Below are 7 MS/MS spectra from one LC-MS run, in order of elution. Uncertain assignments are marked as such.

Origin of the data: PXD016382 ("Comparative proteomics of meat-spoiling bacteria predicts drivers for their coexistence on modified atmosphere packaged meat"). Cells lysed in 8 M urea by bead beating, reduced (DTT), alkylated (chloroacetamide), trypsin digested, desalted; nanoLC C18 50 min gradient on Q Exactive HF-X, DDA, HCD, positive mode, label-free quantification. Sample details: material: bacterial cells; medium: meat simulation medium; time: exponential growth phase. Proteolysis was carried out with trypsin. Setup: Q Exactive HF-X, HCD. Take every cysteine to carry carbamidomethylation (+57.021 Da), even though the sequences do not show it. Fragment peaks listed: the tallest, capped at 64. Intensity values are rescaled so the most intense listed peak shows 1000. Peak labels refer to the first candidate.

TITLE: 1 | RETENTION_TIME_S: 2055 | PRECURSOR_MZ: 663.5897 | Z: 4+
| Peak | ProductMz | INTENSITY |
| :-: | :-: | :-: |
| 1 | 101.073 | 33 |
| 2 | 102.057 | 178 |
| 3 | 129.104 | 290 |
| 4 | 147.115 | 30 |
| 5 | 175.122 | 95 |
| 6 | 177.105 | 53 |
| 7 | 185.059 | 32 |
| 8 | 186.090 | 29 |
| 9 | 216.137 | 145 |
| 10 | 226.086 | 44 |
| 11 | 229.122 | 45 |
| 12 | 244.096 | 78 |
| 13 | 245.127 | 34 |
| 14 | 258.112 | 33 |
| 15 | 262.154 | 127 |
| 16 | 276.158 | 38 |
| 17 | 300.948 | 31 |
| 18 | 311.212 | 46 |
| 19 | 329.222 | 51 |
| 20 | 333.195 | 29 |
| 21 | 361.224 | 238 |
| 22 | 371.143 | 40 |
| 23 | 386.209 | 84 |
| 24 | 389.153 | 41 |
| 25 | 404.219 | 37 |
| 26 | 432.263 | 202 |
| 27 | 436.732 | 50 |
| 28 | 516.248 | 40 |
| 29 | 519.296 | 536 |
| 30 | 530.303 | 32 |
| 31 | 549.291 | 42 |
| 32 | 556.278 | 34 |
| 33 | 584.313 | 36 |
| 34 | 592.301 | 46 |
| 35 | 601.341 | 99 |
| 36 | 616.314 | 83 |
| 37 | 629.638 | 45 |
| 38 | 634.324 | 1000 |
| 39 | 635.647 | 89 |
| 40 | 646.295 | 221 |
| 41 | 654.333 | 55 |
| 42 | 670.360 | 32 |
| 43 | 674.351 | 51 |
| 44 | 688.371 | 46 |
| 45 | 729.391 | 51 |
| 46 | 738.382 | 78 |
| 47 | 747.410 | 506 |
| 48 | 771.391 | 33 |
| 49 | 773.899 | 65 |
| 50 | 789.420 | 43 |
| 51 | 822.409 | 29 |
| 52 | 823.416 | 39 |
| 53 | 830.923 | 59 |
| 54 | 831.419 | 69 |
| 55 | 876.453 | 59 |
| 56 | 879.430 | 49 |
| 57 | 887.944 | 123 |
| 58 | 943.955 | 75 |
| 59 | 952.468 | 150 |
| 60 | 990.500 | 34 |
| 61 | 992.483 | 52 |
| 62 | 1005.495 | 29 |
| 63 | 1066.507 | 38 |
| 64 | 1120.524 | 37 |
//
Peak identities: {"175.12": "y1", "262.15": "y2", "361.22": "y3", "432.26": "y4", "519.30": "y5", "634.32": "y6", "747.41": "y7", "876.45": "y8", "990.50": "y9", "823.42": "y15(2+)", "216.14": "b2", "329.22": "b3", "530.30": "b5", "601.34": "b6", "688.37": "b7", "789.42": "b8", "1005.50": "b10", "1120.52": "b11", "674.35": "b13(2+)", "738.38": "b14(2+)", "773.90": "b15(2+)", "830.92": "b16(2+)", "887.94": "b17(2+)", "592.30": "b17(3+)", "952.47": "b18(2+)", "245.13": "y2-17", "616.31": "y6-18", "311.21": "b3-18", "584.31": "b6-17", "670.36": "b7-18", "386.21": "b8-18(2+)", "436.73": "b9-18(2+)", "822.41": "b16-17(2+)", "879.43": "b17-17(2+)", "943.96": "b18-17(2+)", "186.09": "NA internal", "226.09": "NE-18 internal", "229.12": "LD internal", "244.10": "NE internal", "101.07": "imm(Q)", "102.06": "imm(E)", "831.42": "b16(2+) iso1"}
Potential peptides:
* SKLSNASTTDDKVQANNELDSAVSR via the M+1 peak	confident
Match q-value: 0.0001
Measured neutral mass: 2650.330 Da (M+1 peak)

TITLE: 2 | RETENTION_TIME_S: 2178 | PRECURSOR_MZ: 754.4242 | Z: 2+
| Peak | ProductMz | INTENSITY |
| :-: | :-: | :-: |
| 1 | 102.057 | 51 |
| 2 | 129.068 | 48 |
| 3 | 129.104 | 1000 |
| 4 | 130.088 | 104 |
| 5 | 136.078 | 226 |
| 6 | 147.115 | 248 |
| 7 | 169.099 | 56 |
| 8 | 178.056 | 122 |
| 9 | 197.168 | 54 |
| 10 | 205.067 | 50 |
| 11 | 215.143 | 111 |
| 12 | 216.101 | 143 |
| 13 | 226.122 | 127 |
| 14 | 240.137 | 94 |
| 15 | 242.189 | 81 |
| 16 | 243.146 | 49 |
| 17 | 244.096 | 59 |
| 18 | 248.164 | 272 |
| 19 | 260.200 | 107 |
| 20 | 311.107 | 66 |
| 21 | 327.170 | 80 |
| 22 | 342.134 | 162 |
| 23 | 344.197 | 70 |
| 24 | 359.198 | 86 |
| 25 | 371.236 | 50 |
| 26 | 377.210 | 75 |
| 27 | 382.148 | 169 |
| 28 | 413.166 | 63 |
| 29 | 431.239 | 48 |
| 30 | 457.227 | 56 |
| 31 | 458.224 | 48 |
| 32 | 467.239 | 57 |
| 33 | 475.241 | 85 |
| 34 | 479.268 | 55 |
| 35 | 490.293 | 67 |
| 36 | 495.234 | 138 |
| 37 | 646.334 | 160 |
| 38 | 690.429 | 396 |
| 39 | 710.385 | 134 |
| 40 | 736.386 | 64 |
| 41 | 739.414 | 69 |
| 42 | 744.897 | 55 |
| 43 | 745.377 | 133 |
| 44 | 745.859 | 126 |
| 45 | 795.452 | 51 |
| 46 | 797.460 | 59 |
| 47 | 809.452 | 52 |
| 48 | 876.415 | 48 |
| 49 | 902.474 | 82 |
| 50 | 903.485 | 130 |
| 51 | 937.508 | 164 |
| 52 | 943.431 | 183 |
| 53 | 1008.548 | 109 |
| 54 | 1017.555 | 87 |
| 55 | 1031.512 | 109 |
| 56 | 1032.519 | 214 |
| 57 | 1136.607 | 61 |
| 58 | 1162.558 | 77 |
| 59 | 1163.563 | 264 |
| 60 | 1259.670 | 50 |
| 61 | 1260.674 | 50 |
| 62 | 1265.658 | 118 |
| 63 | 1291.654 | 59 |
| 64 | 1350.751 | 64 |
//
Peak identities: {"147.12": "y1", "248.16": "y2", "377.21": "y3", "490.29": "y4", "710.39": "y6", "809.45": "y7", "937.51": "y9", "1008.55": "y10", "1136.61": "y11", "1265.66": "y12", "242.19": "b2", "371.24": "b3", "797.46": "b8", "1017.56": "b10", "1259.67": "b12", "129.10": "y1-18", "130.09": "y1-17", "359.20": "y3-18", "102.06": "imm(E)", "136.08": "imm(Y)", "1260.67": "b12 iso1"}
Potential peptides:
* KIEQAGAVGYIETK via the M+1 peak	confident
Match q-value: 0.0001
Protein match: DNA-binding response regulator (CKN69_08240, A0A2R7ZZC3)
Protein's organism: Carnobacterium divergens
Measured neutral mass: 1506.834 Da (M+1 peak)

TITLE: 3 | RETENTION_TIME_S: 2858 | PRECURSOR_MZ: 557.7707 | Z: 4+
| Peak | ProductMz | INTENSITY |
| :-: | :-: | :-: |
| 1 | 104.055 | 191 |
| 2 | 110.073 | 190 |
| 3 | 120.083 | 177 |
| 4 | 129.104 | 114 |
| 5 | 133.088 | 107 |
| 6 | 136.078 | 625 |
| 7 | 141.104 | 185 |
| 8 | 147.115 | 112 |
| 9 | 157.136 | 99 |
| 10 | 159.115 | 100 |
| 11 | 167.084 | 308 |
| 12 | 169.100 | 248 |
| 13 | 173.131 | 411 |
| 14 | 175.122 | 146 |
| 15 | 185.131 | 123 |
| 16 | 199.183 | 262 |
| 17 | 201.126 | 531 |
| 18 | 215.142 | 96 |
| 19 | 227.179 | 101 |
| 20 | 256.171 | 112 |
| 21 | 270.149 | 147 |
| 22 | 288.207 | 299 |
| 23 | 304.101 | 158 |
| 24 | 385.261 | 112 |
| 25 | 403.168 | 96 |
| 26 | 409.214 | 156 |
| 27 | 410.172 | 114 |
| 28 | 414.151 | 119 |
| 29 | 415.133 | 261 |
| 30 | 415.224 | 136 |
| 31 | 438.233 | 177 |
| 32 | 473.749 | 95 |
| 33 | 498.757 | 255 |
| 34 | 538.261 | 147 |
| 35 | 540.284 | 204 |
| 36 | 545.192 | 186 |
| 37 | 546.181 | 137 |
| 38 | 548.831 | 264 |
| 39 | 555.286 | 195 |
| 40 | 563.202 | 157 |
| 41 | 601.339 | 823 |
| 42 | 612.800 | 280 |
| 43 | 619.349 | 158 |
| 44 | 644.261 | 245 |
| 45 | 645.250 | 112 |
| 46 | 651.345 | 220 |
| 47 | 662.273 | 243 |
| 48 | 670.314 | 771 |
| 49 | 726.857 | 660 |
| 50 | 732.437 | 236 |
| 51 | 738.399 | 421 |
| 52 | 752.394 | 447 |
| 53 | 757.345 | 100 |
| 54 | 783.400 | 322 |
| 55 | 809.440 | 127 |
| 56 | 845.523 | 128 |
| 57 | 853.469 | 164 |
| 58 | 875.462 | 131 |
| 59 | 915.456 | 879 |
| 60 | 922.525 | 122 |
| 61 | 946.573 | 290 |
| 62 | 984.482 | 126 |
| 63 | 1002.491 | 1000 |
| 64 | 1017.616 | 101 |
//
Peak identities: {"175.12": "y1", "288.21": "y2", "601.34": "y5", "738.40": "y6", "875.46": "y7", "438.23": "y7(2+)", "473.75": "y8(2+)", "555.29": "y9(2+)", "612.80": "y10(2+)", "670.31": "y11(2+)", "726.86": "y12(2+)", "783.40": "y13(2+)", "984.48": "y17(2+)", "563.20": "b5", "662.27": "b6", "414.15": "b4-18", "415.13": "b4-17", "545.19": "b5-18", "546.18": "b5-17", "644.26": "b6-18", "645.25": "b6-17", "757.35": "b7-18", "199.18": "II-28 internal", "227.18": "II internal", "304.10": "MGD internal", "403.17": "GDMV internal", "104.06": "imm(M)", "110.07": "imm(H)", "136.08": "imm(Y)"}
Potential peptides:
* QMGDMVIIDDYAHHPSEIR via the M+1 peak	confident
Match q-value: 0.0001
Protein match: UDP-N-acetylmuramate--L-alanine ligase (murC, A0AAW8RB66)
Protein's organism: Carnobacterium divergens
Measured neutral mass: 2227.054 Da (M+1 peak)

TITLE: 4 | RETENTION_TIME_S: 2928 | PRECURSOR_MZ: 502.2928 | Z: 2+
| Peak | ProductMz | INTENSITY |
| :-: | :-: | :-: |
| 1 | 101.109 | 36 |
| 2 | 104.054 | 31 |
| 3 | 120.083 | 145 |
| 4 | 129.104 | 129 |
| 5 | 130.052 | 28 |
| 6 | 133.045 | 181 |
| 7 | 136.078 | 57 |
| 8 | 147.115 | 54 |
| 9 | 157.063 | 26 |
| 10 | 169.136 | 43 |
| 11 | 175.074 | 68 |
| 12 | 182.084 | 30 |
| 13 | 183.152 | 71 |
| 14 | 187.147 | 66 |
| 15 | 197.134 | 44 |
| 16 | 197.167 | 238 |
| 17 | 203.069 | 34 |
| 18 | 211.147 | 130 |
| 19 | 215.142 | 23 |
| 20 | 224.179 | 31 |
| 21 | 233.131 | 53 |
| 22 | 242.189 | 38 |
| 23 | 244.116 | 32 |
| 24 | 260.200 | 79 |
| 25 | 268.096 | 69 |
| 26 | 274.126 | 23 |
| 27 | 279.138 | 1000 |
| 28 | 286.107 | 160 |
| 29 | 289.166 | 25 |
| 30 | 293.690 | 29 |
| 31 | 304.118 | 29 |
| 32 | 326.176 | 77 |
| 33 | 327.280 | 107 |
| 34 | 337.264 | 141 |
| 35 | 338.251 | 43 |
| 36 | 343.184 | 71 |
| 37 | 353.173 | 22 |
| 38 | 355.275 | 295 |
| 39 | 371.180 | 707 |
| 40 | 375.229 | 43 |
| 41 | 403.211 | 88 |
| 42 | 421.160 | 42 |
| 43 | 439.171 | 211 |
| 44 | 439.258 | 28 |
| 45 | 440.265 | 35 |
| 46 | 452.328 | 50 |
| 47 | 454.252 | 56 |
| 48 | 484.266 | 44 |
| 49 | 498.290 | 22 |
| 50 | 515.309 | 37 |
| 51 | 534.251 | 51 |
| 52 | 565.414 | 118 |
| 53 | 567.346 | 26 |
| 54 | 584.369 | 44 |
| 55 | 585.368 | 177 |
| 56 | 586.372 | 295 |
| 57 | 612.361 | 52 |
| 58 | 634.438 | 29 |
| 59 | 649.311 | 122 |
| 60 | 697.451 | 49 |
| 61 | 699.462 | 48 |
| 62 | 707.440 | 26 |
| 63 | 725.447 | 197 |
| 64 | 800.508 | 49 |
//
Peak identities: {"182.08": "y1", "279.14": "y2", "439.17": "y3", "649.31": "y5", "242.19": "b2", "355.28": "b3", "452.33": "b4", "565.41": "b5", "725.45": "b6", "421.16": "y3-18", "224.18": "b2-18", "337.26": "b3-18", "338.25": "b3-17", "707.44": "b6-18", "101.11": "a1", "327.28": "a3", "697.45": "a6", "371.18": "PLC internal", "484.27": "IPLC internal", "133.05": "imm(C(cam))", "136.08": "imm(Y)"}
Potential peptides:
* KIIPLCPY	confident
Error: +13.8 ppm
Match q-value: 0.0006
Protein match: N-acetyltransferase (CKN69_00025, A0A2R7ZX64)
Protein's organism: Carnobacterium divergens
Measured neutral mass: 1002.571 Da

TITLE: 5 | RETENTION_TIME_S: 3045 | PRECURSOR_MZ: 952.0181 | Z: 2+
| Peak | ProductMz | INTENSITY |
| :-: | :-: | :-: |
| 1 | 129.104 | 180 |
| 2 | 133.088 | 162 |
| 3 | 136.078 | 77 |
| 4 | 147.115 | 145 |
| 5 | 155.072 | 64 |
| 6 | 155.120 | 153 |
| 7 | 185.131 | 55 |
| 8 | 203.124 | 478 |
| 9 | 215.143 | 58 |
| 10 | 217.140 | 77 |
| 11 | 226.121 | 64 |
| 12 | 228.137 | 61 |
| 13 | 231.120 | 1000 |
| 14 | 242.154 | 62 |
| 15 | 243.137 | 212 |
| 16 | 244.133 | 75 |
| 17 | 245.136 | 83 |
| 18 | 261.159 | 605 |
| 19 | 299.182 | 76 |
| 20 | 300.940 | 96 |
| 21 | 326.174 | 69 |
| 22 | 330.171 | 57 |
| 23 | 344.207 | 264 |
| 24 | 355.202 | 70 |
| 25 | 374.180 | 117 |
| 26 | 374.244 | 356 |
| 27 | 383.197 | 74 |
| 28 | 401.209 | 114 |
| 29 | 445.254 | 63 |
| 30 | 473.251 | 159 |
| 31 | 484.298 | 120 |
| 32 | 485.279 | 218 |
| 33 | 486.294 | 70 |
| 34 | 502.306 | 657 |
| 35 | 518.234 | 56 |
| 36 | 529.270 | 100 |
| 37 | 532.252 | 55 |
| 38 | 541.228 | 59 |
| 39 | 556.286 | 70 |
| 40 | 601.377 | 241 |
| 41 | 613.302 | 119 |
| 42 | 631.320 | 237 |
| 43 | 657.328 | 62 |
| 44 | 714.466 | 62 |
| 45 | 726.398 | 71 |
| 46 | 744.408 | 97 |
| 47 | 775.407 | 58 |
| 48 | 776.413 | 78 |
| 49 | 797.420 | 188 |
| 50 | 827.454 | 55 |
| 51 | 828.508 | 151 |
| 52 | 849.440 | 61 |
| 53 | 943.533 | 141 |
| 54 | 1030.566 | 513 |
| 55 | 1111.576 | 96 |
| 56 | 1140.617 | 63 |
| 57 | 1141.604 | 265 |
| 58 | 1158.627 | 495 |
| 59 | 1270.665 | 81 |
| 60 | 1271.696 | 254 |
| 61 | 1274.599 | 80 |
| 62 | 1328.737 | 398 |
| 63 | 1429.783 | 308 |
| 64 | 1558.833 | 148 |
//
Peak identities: {"147.12": "y1", "261.16": "y2", "374.24": "y3", "502.31": "y4", "601.38": "y5", "714.47": "y6", "828.51": "y7", "943.53": "y8", "1030.57": "y9", "1158.63": "y10", "1328.74": "y12", "1429.78": "y13", "1558.83": "y14", "231.12": "b2", "344.21": "b3", "473.25": "b4", "631.32": "b6", "744.41": "b7", "129.10": "y1-18", "244.13": "y2-17", "484.30": "y4-18", "485.28": "y4-17", "1140.62": "y10-18", "1141.60": "y10-17", "827.45": "y15-18(2+)", "556.29": "b5-18", "726.40": "b7-18", "203.12": "a2", "445.25": "a4", "215.14": "IE-28 internal", "217.14": "MI-28 internal", "228.14": "NL internal", "242.15": "IQ internal", "243.14": "IE internal", "245.14": "MI internal", "374.18": "MIE internal", "401.21": "IETG internal"}
Potential peptides:
* VMIETGIQSDNLVQINK via the M+1 peak	confident
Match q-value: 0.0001
Measured neutral mass: 1902.022 Da (M+1 peak)

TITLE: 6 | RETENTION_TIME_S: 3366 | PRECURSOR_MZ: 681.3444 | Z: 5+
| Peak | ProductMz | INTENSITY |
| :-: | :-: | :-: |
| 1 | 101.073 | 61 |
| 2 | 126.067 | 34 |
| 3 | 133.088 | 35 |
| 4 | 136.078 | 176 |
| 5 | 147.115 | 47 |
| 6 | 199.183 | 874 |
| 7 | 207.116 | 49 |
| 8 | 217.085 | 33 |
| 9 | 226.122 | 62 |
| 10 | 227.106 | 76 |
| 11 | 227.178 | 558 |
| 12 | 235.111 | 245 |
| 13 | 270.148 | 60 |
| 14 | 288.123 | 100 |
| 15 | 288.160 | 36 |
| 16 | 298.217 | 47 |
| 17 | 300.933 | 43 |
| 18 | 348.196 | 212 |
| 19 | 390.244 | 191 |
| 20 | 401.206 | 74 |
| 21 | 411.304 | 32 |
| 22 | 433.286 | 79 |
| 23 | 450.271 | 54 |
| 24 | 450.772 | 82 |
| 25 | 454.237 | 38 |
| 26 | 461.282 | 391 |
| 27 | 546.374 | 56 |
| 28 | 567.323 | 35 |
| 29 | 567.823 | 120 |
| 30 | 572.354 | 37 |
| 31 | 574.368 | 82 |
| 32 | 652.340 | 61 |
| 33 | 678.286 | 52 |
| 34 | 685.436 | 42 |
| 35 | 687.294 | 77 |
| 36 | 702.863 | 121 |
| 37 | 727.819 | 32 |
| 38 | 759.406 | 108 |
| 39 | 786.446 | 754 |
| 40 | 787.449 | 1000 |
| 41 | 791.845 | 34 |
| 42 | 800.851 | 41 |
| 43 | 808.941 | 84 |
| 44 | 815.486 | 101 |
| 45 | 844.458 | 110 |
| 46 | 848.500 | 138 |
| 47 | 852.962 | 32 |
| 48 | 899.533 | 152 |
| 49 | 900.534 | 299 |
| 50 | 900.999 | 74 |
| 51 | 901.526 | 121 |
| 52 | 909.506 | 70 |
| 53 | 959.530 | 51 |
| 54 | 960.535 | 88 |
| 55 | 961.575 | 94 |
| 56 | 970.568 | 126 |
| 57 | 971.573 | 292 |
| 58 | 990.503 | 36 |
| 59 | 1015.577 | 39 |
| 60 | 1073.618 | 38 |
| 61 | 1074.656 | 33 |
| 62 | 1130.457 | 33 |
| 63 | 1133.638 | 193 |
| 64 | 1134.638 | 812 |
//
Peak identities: {"990.50": "y8", "652.34": "y11(2+)", "702.86": "y12(2+)", "759.41": "y13(2+)", "808.94": "y14(2+)", "844.46": "y15(2+)", "901.00": "y16(2+)", "687.29": "b13(2+)", "800.85": "b15(2+)", "1130.46": "b11-17", "678.29": "b13-18(2+)", "727.82": "b14-18(2+)", "791.85": "b15-18(2+)", "101.07": "a1", "136.08": "imm(Y)"}
Potential peptides:
* QYATHEGDTGSPEVQIAVLTAEINHLNEHAR via the M+2 peak	leaning
* QYATHEGDTGSPEVQ(deam)IAVLTAEINHLNEHAR via the M+1 peak	doubtful
A deamidated peptide is hard to tell from a heavier isotope of the unmodified one.
Protein match: Small ribosomal subunit protein uS15 (rpsO, A0A2R8A0S9)
Protein's organism: Carnobacterium divergens
Measured neutral mass: 3401.686 Da (M+2 peak)

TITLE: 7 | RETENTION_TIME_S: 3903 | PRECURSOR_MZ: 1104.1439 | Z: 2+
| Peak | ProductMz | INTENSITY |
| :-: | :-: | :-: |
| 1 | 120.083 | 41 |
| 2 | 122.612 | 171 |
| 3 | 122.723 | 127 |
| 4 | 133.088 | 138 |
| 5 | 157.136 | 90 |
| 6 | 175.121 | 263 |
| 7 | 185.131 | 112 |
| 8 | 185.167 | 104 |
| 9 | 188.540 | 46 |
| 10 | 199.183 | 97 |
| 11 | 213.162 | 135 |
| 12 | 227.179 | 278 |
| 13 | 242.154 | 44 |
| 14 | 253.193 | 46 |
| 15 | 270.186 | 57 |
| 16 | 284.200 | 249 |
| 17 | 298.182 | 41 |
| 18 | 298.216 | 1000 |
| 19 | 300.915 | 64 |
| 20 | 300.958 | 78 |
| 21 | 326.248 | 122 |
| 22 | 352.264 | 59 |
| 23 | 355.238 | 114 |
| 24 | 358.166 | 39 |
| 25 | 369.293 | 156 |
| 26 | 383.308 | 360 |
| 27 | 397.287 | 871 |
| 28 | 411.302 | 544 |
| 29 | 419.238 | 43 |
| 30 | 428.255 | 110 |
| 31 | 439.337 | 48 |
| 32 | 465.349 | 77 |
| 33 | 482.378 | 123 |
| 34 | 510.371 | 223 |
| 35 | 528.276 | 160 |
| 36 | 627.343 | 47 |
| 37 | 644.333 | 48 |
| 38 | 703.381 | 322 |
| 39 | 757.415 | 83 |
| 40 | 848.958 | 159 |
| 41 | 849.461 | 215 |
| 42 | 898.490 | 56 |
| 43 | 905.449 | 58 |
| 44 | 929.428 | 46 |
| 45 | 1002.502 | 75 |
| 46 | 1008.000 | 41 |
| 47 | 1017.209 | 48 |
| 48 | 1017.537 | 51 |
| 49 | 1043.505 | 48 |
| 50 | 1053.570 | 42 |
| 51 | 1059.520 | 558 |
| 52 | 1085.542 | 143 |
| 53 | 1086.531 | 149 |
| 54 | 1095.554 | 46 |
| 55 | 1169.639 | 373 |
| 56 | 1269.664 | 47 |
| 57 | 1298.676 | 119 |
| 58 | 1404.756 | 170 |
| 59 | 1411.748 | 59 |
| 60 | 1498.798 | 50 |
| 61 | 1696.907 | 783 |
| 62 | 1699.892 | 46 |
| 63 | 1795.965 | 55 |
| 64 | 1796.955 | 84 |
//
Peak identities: {"428.26": "y4", "644.33": "y6", "757.42": "y7", "1169.64": "y11", "1298.68": "y12", "1498.80": "y14", "1696.91": "y16", "848.96": "y16(2+)", "1795.97": "y17", "898.49": "y17(2+)", "227.18": "b2", "298.22": "b3", "411.30": "b4", "510.37": "b5", "528.28": "y10-17(2+)", "199.18": "a2", "383.31": "a4", "482.38": "a5", "157.14": "LA-28 internal", "185.13": "LA internal", "185.17": "IV-28 internal", "213.16": "IV internal", "284.20": "AIV internal", "298.18": "VPT internal", "397.29": "LAIV internal", "849.46": "y16(2+) iso1", "1796.96": "y17 iso1"}
Potential peptides:
* ILAIVPTSLEPAMILSEPSPK via the M+1 peak	confident
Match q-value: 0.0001
Protein match: Z1 domain-containing protein (MX635_10170, A0AAW8RBB1)
Protein's organism: Carnobacterium divergens
Measured neutral mass: 2206.273 Da (M+1 peak)